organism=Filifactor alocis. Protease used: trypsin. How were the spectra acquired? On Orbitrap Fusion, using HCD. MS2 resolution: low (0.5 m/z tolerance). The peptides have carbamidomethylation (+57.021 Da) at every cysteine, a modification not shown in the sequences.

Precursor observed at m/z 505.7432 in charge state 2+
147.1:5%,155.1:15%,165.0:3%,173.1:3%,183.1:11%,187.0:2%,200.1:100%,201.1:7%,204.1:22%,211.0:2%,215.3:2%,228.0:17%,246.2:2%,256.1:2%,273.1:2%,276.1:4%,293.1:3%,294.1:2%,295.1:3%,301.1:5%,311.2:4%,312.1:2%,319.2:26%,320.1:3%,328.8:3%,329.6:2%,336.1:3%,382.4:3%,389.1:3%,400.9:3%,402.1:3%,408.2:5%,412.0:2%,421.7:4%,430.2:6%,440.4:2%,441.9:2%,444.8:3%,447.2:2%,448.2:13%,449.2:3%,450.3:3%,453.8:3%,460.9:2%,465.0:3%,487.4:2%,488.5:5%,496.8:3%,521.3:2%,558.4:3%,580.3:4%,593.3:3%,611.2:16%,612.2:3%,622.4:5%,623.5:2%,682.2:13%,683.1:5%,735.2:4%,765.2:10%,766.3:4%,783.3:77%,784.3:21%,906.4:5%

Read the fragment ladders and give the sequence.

Precursor m/z = 505.7432, charge = 2+, neutral mass = 1009.472 Da.

y series, C-terminal residue first, counted from water plus a proton (19.018):
y1 147.1: +128.1 = K/Q
y2 204.1: +57.0 = G
y3 319.2: +115.1 = D
y4 448.2: +129.0 = E
y5 611.2: +163.0 = Y
y6 682.2: +71.0 = A
y7 783.3: +101.1 = T
Subtract the last y ion from the whole peptide (MH+): 227.2 = a gap (could be A + R, or K/Q + V, or L/I + N, in either order)

Sequence with mass gaps: <gap 227.2>TAYEDG(K/Q).

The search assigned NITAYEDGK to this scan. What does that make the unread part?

NI weighs 227.127, for the gap of 227.2.
The peptide's calculated mass is 1009.472 Da.

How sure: 99%
Interpreted peaks: 147.1 (y1); 204.1 (y2); 319.2 (y3); 448.2 (y4); 611.2 (y5); 682.2 (y6); 783.3 (y7); 228.0 (b2); 430.2 (y4-H2O); 593.3 (y5-H2O); 211.0 (b2-NH3); 311.2 (b3-H2O); 200.1 (a2); 449.2 (y4 iso1); 612.2 (y5 iso1); 683.1 (y6 iso1); 784.3 (y7 iso1)